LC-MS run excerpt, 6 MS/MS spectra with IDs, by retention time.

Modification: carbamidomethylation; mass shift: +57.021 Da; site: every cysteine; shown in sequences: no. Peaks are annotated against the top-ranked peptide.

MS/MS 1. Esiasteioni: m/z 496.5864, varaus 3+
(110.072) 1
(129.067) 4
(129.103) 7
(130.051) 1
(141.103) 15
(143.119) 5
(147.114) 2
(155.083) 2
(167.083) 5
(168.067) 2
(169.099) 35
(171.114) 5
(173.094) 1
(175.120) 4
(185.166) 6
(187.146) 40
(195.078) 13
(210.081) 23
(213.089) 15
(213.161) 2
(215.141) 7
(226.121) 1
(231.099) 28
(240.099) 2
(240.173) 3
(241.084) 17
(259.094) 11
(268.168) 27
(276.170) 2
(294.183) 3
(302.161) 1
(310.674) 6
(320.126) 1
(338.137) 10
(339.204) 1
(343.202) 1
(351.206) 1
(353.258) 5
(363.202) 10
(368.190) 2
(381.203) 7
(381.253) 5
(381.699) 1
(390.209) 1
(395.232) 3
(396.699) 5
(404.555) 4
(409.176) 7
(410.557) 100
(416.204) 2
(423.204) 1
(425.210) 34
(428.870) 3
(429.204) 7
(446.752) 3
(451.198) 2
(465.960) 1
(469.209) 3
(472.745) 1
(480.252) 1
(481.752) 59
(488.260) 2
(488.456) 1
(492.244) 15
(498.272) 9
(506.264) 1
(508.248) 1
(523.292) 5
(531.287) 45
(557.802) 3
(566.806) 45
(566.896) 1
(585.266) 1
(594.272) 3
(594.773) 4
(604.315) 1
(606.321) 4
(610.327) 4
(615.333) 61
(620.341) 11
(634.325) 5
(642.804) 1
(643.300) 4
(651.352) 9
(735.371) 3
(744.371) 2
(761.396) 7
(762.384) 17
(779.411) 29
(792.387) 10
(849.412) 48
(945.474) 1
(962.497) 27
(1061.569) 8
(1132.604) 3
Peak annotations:
y(1) 175.120
y(2) 276.170
y(3) 363.202
y(4) 492.244
y(5) 620.341
y(5)^2 310.674
y(6) 735.371
y(6)^2 368.190
y(7) 792.387
y(7)^2 396.699
y(8) 849.412
y(8)^2 425.210
y(9) 962.497
y(9)^2 481.752
y(10) 1061.569
y(10)^2 531.287
y(11) 1132.604
y(11)^2 566.806
y(12)^2 615.333
y(12)^3 410.557
b(2) 259.094
y(5)-NH3^2 302.161
y(8)-H2O^2 416.204
y(9)-NH3 945.474
y(9)-H2O^2 472.745
y(11)-H2O^2 557.802
y(12)-H2O^2 606.321
b(2)-H2O 241.084
b(3)-H2O 338.137
b(4)-H2O 409.176
b(5)-H2O 508.248
a(2) 231.099
parent^2 744.371
int(PA-CO) 141.103
int(AV-CO) 143.119
int(PA) 169.099
int(AV) 171.114
int(VL-CO) 185.166
int(VL) 213.161
int(PAV) 268.168
int(PAVL) 381.253
What it could be:
#1 EEPAVLGGDKESTR | 99%

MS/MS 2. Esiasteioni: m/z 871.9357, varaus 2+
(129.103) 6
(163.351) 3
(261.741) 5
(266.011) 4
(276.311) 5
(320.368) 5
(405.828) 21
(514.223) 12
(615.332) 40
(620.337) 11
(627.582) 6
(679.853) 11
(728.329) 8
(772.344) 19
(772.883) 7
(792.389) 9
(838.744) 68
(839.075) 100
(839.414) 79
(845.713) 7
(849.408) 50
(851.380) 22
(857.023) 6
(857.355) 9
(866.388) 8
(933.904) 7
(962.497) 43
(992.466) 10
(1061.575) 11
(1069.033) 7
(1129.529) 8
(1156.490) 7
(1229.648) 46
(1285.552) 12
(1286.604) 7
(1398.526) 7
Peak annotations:
y(5) 620.337
y(7) 792.389
y(8) 849.408
y(9) 962.497
y(10) 1061.575
y(12) 1229.648
y(12)^2 615.332
y(13)^2 679.853
y(15)^2 772.883
b(5) 514.223
What it could be:
#1 PTGEEPAVLGGDKESTR | 99%

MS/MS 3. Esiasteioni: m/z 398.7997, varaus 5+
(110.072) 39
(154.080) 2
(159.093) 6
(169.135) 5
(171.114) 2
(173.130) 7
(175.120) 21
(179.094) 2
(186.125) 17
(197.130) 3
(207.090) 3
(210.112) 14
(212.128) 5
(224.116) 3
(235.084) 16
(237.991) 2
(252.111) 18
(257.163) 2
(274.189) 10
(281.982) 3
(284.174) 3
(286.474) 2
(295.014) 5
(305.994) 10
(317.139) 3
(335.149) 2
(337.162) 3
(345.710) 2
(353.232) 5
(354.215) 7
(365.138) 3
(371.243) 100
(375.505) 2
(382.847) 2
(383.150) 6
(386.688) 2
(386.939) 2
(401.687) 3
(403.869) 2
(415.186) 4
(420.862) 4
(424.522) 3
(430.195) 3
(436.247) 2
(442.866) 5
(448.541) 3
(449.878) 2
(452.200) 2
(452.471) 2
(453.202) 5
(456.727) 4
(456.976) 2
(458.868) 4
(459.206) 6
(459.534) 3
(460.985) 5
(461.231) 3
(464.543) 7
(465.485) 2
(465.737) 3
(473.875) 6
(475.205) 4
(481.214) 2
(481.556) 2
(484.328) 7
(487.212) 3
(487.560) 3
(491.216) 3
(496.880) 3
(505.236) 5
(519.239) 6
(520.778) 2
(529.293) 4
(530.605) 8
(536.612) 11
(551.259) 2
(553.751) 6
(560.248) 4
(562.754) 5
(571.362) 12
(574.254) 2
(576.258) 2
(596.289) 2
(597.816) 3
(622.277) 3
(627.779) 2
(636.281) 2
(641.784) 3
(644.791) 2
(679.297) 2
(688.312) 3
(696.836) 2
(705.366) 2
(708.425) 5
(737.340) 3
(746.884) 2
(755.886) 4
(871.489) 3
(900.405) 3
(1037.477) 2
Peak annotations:
y(1) 175.120
y(2) 274.189
y(3) 371.243
y(3)^2 186.125
y(4) 484.328
y(5) 571.362
y(6) 708.425
y(7) 871.489
y(7)^2 436.247
y(8)^2 529.293
y(9)^2 597.816
y(11)^2 705.366
y(12)^2 755.886
y(13)^3 536.612
b(3) 383.150
b(9)^2 560.248
b(10)^2 641.784
b(11)^3 473.875
y(2)-NH3 257.163
y(3)-H2O 353.232
y(3)-NH3 354.215
y(6)-H2O^2 345.710
y(8)-NH3^2 520.778
y(12)-H2O^2 746.884
b(3)-H2O 365.138
int(PV-CO) 169.135
int(PV) 197.130
int(NH-CO) 224.116
int(NH) 252.111
int(HWY) 487.212
int(PTNTH) 551.259
int(PTNTHW) 737.340
immonium H 110.072
immonium W 159.093
What it could be:
#1 MNHPTNTHWYHSLPVR | 99%

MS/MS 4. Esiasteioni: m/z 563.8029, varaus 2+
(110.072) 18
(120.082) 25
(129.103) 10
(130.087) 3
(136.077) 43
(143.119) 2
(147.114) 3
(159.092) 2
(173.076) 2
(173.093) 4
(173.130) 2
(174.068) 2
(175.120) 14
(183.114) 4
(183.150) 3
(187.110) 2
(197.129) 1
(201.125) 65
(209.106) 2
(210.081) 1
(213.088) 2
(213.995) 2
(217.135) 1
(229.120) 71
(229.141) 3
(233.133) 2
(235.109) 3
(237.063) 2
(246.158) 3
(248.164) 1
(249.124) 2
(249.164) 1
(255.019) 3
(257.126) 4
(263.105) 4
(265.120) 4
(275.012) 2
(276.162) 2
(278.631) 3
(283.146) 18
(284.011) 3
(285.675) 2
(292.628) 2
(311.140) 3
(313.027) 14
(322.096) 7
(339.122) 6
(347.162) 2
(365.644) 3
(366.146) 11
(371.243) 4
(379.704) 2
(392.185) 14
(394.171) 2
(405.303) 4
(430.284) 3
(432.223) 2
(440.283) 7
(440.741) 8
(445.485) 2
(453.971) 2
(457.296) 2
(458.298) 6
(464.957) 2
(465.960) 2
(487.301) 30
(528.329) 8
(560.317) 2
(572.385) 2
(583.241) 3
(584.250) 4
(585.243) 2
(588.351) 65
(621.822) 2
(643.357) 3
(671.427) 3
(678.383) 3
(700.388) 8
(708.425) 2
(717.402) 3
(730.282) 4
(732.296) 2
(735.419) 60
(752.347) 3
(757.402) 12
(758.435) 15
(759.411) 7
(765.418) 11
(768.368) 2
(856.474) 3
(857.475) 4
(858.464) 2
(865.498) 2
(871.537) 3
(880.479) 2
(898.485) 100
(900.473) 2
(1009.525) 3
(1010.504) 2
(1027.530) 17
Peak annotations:
y(1) 175.120
y(2) 246.158
y(4) 430.284
y(5) 487.301
y(6) 588.351
y(7) 735.419
y(8) 898.485
y(9) 1027.530
b(2) 229.120
b(3) 392.185
b(7) 768.368
y(6)-H2O^2 285.675
y(8)-H2O 880.479
y(8)-H2O^2 440.741
y(9)-H2O 1009.525
y(9)-NH3 1010.504
a(2) 201.125
int(FT) 249.124
int(YF-CO) 283.146
int(YF) 311.140
immonium F 120.082
immonium Y 136.077
What it could be:
#1 VEYFTGALAR | 99%

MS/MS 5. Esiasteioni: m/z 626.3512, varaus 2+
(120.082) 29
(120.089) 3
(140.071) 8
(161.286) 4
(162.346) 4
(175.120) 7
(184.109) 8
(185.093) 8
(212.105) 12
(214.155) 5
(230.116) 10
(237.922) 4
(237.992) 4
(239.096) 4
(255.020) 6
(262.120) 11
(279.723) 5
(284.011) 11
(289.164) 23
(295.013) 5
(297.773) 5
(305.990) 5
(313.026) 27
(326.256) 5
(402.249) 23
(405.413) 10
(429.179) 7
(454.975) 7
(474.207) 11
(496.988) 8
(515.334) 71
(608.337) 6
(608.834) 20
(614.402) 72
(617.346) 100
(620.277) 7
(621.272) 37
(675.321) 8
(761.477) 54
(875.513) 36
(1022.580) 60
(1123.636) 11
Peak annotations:
y(1) 175.120
y(2) 289.164
y(3) 402.249
y(4) 515.334
y(5) 614.402
y(6) 761.477
y(7) 875.513
y(8) 1022.580
y(9) 1123.636
b(2) 230.116
b(2)-H2O 212.105
b(4)-NH3 474.207
b(5)-NH3 621.272
parent-H2O^2 617.346
int(FN) 262.120
immonium F 120.082
What it could be:
#1 QTFNFVLINR | 99%

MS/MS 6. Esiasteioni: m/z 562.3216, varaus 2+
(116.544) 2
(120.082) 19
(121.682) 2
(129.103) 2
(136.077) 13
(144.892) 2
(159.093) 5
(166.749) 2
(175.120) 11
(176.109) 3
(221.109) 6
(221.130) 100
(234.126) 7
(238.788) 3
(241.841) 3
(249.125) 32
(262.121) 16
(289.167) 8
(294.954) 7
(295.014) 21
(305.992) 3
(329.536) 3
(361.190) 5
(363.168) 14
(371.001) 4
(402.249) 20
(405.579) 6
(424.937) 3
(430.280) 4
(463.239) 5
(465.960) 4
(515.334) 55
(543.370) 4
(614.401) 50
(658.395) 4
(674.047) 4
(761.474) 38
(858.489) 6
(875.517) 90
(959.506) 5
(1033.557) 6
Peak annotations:
y(1) 175.120
y(2) 289.167
y(3) 402.249
y(4) 515.334
y(5) 614.401
y(6) 761.474
y(7) 875.517
b(2) 249.125
b(3) 363.168
y(7)-NH3 858.489
a(2) 221.130
int(FN-CO) 234.126
int(FN) 262.121
int(NFV) 361.190
immonium F 120.082
What it could be:
#1 TFNFVLINR | 99%

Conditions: The origin of the sample is Homo sapiens. Acquired with HCD fragmentation.